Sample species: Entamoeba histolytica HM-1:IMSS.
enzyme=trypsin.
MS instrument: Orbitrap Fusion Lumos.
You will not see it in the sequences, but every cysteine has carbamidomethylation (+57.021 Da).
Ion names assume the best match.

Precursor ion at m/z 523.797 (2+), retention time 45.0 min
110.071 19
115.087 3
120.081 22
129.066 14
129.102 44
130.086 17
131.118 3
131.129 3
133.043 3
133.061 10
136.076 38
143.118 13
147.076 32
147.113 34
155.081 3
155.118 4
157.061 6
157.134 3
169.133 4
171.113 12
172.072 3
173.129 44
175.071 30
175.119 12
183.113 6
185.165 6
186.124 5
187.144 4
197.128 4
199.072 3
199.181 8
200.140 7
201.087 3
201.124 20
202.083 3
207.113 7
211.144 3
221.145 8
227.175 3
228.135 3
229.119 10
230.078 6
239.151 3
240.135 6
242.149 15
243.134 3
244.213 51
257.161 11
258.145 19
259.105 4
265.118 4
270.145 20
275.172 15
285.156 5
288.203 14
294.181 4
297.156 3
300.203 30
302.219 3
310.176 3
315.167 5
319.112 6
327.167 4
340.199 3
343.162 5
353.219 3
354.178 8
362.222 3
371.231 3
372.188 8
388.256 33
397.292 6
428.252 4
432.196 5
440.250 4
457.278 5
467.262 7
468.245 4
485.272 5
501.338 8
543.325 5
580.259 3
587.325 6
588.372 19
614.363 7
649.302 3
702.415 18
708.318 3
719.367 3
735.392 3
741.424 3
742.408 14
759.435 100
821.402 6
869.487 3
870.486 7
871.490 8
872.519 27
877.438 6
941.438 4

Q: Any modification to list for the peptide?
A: No.

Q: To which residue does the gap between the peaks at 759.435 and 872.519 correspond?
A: For a gap of 113.084, the match is leucine or isoleucine (L/I), with residue mass 113.084.

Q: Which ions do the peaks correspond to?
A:
* 147.113 = y(1) +K
* 275.172 = y(2) +Q
* 388.256 = y(3) +L
* 501.338 = y(4) +I
* 588.372 = y(5) +S
* 702.415 = y(6) +N
* 759.435 = y(7) +G
* 872.519 = y(8) +L
* 175.071 = b(2) +SS
* 129.102 = y(1)-18
* 130.086 = y(1)-17
* 257.161 = y(2)-18
* 258.145 = y(2)-17
* 371.231 = y(3)-17
* 741.424 = y(7)-18
* 742.408 = y(7)-17
* 428.252 = y(8)-17^2+
* 157.061 = b(2)-18
* 270.145 = b(3)-18
* 327.167 = b(4)-18
* 147.076 = a(2)
* 259.105 = int GNS
* 285.156 = int LGN
* 297.156 = int NSI-18
* 315.167 = int NSI
* 372.188 = int SLGN

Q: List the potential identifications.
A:
1. SSLGNSILQK (confidence 0.99)

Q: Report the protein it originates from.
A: AIG1 family protein (EHI_089670, C4MBS5), residues 22 to 31.

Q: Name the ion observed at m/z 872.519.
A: m/z 872.519 is y(8): the last 8 residues (LGNSILQK), charge 1+.

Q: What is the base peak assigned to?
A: m/z 759.435 represents y(7), namely the last 7 residues (GNSILQK), charge 1+.

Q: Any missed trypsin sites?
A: Missed cleavages: none.